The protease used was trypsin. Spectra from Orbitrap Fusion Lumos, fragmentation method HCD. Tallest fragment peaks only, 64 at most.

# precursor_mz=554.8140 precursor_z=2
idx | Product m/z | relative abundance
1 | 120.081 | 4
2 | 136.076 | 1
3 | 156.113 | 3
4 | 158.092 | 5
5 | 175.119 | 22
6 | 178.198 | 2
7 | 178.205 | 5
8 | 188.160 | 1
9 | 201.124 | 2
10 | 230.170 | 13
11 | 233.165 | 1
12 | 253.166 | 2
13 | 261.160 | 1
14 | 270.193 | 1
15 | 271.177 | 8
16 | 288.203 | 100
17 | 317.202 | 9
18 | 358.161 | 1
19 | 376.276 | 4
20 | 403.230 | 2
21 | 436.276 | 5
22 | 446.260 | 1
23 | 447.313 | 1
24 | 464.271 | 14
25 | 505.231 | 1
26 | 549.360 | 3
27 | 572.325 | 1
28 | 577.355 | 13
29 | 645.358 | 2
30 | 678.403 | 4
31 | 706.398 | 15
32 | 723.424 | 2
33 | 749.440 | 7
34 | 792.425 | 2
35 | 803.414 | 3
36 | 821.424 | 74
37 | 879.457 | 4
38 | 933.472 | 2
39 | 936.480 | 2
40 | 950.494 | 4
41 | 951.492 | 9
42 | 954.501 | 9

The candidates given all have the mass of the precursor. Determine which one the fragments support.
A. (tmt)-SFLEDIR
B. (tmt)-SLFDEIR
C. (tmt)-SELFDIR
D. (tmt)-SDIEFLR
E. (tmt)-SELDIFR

A, sequence (tmt)-SFLEDIR. Compare the matched b and y ions: 10 for A, 6 for B, 7 for C, 5 for D and 3 for E.

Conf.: near certain
Identified fragments: y(1) at 175.119, y(2) at 288.203, y(3) at 403.230, y(5) at 645.358, y(6) at 792.425, b(1) at 317.202, b(2) at 464.271, b(3) at 577.355, b(4) at 706.398, b(5) at 821.424, y(1)-NH3 at 158.092, y(2)-H2O at 270.193, y(2)-NH3 at 271.177, b(2)-H2O at 446.260, b(5)-H2O at 803.414, a(2) at 436.276, a(3) at 549.360, a(4) at 678.403, FL-CO internal at 233.165, FL internal at 261.160, LED internal at 358.161, FLED internal at 505.231, imm(F) at 120.081, cleaved tag at 230.170